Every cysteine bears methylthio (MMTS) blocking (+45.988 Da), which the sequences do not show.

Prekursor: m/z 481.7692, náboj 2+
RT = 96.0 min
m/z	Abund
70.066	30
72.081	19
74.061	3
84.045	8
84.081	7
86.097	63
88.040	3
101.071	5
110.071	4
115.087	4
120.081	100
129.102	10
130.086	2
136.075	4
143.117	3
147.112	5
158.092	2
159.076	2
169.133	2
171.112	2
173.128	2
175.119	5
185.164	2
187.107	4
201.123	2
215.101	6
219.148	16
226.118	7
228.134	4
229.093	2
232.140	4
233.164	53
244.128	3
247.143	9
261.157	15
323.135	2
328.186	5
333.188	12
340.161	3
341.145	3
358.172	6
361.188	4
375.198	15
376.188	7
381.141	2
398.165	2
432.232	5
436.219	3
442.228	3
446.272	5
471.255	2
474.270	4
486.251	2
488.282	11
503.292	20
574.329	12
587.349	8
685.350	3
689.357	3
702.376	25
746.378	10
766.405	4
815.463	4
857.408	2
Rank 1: FLDVLNNK
Assignment confidence: 99%
Molecular formula: C44H71N11O13 | Matched intensity: 65% | Bonds covered: 7 of 7 | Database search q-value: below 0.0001 | Protein: Uncharacterized ABC transporter ATP-binding protein YDR061W (YDR061W, Q12298) | Residues: 52-59 | Precursor neutral mass: 961.524 Da
Peak assignments:
  72.081 Imm-V
  84.081 Imm-K-NH3
  86.097 Imm-L/I
  88.040 Imm-D
  120.081 Imm-F
  129.102 y1-H2O+
  130.086 y1-NH3+
  147.112 y1+
  187.107 int(DV-CO)
  215.101 int(DV)
  228.134 int(LN)
  229.093 int(NN)
  233.164 a2+
  244.128 y2-NH3+
  261.157 b2+
  328.186 int(LDV)
  358.172 b3-H2O+
  375.198 y3+
  376.188 b3+
  442.228 int(DVLN)
  471.255 y4-NH3+
  488.282 y4+
  587.349 y5+
  685.350 b6-NH3+
  702.376 b6+
  815.463 y7+

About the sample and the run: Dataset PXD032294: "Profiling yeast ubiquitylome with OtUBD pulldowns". Organism: Saccharomyces cerevisiae. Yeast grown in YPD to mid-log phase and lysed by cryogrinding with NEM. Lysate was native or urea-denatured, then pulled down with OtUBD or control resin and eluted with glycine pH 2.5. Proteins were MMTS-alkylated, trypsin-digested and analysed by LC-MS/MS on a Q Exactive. Sample details: material: whole cell lysate, affinity pulldown eluate; medium: YPD; time: mid-exponential phase. Enzyme: trypsin. Source instrument: Q Exactive.